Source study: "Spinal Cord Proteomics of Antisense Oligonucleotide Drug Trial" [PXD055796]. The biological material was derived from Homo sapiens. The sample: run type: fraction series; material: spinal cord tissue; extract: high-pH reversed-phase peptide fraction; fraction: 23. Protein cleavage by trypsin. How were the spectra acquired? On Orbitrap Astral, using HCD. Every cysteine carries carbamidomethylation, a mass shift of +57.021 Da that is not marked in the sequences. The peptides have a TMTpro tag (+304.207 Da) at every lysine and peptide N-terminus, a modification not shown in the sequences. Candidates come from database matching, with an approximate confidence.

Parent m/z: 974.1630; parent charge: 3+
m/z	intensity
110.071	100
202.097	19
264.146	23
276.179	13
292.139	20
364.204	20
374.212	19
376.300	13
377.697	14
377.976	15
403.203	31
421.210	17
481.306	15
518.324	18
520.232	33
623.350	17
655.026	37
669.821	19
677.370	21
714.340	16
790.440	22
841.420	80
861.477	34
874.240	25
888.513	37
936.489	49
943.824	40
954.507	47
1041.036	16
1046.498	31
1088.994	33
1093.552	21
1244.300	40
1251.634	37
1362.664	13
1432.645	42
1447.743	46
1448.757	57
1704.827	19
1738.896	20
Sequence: GFNMSIPMPGHPVNFSSVTLEQAR
Assignment confidence: 0.90
Modifications: only the fixed ones
Chemical formula: C123[13C]7H203N33[15N]2O37S2
Monoisotopic mass: 2919.4696 Da
Error: -0.8 ppm
Explained intensity: 49%
Cleavages seen: 7 of 23
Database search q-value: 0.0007
Protein: Ubiquitin-like modifier-activating enzyme ATG7 (ATG7, O95352)
Measured neutral mass: 2919.467 Da
Order not shown by the fragments: G1-N3, M4-S5, P7-M8, P9-H11, P12-V13, N14-E21, Q22-R24
Assigned peaks:
110.071	100	immonium H
202.097	19	n/a
264.146	23	n/a
276.179	13	n/a
292.139	20	PGH internal
364.204	20	n/a
374.212	19	y3
376.300	13	n/a
377.697	14	n/a
377.976	15	n/a
403.203	31	n/a
421.210	17	FSSV internal
481.306	15	a2
518.324	18	n/a
520.232	33	PMPGH internal
623.350	17	b3
655.026	37	n/a
669.821	19	n/a
677.370	21	n/a
714.340	16	n/a
790.440	22	n/a
841.420	80	b5
861.477	34	n/a
874.240	25	n/a
888.513	37	n/a
936.489	49	b6-H2O
943.824	40	n/a
954.507	47	b6
1041.036	16	n/a
1046.498	31	n/a
1088.994	33	n/a
1093.552	21	b18-H2O^2+
1244.300	40	n/a
1251.634	37	y11
1362.664	13	n/a
1432.645	42	n/a
1447.743	46	y13
1448.757	57	y13 13C
1704.827	19	n/a
1738.896	20	y16